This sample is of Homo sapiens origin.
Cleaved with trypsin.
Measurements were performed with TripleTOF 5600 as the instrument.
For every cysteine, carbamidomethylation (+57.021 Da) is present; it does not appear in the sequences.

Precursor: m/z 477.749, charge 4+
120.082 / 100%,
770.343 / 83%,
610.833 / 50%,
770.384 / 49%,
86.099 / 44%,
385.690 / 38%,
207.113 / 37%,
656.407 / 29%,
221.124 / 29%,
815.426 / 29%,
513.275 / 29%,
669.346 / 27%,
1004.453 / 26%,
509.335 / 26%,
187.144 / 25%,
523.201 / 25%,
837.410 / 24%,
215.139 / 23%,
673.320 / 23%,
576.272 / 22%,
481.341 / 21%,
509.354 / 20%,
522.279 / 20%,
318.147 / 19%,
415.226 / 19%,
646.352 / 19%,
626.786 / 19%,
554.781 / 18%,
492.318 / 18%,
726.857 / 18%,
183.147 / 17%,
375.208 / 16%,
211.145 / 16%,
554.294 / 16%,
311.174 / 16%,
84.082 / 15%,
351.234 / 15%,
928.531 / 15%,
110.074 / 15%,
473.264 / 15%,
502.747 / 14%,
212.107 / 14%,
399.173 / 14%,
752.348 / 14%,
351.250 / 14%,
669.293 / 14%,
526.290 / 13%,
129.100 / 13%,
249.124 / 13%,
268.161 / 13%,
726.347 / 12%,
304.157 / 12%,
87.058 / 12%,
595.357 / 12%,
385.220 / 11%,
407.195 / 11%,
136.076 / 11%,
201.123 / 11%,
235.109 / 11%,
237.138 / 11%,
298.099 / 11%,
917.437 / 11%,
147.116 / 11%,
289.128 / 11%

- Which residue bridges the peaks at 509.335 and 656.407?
  Here the gap is 147.072, a match for phenylalanine (F) with its residue mass of 147.068.

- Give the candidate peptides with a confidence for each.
  KLPLGFTFSFPCHQTK, almost certain

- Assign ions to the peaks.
  imm(F) (120.082), y6 (770.343), imm(L/I) (86.099), y6^2 (385.690), b6 (656.407), y4 (513.275), y8 (1004.453), b5 (509.335), y5 (673.320), y9^2 (576.272), y10^2 (626.786), b5-NH3 (492.318), imm(K-NH3) (84.082), imm(H) (110.074), y6-H2O (752.348), y1-H2O (129.100), y7 (917.437)

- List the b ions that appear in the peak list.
  b5 and b6.